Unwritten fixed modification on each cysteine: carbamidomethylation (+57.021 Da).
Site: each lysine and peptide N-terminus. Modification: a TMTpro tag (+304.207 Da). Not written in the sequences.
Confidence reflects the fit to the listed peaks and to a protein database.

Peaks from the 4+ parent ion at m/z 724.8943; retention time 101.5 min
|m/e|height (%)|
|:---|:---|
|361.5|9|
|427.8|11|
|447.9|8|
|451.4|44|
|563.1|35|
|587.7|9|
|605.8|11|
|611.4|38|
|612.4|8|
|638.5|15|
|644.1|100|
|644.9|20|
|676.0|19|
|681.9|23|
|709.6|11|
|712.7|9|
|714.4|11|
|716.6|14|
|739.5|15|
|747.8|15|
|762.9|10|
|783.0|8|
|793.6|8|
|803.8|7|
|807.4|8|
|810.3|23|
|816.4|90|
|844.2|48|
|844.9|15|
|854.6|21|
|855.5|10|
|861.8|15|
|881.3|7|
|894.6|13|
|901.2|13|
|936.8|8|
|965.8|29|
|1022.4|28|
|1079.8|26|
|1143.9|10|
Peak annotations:
* 451.4 = y1
* 611.4 = y2
* 739.5 = y3
* 854.6 = y4
* 427.8 = y4(2+)
* 936.8 = y10(2+)
* 894.6 = b5
* 447.9 = b5(2+)
* 844.2 = b9(2+)
* 901.2 = b10(2+)
* 965.8 = b11(2+)
* 1022.4 = b12(2+)
* 1079.8 = b13(2+)
* 1143.9 = b14(2+)
* 612.4 = y2 13C
* 855.5 = y4 13C
Possible sequences:
#1 VTELFMDNKNELDQCK (0.99)
PTMs: only the fixed ones; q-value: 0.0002; Protein's organism: Homo sapiens; Observed mass: 2895.548 Da; Order not shown by the fragments: V1-F5, D7-K9

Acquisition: The sample originates from Homo sapiens. Experimental condition: strain: Ramos; material: cells. Cleaved with trypsin. Fragmentation mode: CID. Low-resolution MS/MS; allow 0.5 m/z on fragment masses.